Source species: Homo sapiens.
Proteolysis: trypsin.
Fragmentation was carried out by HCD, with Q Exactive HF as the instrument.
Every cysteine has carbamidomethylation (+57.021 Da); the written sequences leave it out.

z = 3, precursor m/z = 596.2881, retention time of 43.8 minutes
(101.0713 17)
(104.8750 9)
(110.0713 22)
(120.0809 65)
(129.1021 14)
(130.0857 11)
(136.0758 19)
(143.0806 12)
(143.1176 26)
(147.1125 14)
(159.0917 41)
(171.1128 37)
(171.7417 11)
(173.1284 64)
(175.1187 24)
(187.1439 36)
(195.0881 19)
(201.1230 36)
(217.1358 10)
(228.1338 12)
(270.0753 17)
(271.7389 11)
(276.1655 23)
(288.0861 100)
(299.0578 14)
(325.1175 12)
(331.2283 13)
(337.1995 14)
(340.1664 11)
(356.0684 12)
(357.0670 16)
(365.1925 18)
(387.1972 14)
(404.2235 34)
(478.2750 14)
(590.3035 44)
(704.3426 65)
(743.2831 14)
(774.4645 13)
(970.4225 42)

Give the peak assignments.
y1 +R	175.1187
y2 +T	276.1655
y3 +Q	404.2235
y4 +W	590.3035
y5 +N	704.3426
b2 +VA	171.1128
b3 +G	228.1338
b4 +H	365.1925
b5 +I	478.2750
b9	970.4225
y3-NH3	387.1972
a2	143.1176
a4	337.1995
int(GH)	195.0881
Imm-Q	101.0713
Imm-H	110.0713
Imm-F	120.0809
Imm-W	159.0917

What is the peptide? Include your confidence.
VAGHIDFDDLNWQTR (99%)

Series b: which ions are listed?
b2, b3, b4, b5 and b9.

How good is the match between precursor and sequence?
We calculate m/z 596.2884, so the error is -0.5 ppm.

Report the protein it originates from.
Retinol dehydrogenase 13 (RDH13, Q8NBN7), residues 178 to 192.